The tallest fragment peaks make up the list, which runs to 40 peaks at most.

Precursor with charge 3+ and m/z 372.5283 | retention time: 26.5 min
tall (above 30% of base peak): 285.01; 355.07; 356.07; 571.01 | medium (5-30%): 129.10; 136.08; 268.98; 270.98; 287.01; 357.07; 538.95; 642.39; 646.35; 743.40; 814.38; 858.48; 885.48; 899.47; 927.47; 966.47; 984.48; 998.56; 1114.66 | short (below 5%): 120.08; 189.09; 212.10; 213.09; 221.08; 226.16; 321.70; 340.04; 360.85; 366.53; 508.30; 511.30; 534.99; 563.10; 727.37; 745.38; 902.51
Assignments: y5 at 642.39 | y5^2 at 321.70 | y7 at 858.48 | b8 at 984.48 | b8-H2O at 966.47 | prec-H2O^3 at 366.53
Proposed sequence: QESEERPKL
Posterior probability: 0.90
Modifications: none | Molecular formula: C46H78N14O18 | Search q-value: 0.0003 | From protein: Heat shock 70 kDa protein 4 (HSPA4, P34932) | Position in protein: 690-698 | Species: Homo sapiens | Observed mass: 1114.563 Da

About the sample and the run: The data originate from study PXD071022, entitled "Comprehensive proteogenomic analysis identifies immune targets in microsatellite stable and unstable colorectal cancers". The sample was taken from Homo sapiens. Sample conditions: material: primary tumor tissue (large intestine); clinical group: colorectal adenocarcinoma; extract: HLA class I peptides (W6/32 immunoprecipitation). The peptides were measured without protease digestion. Note that the instrument was Orbitrap Ascend.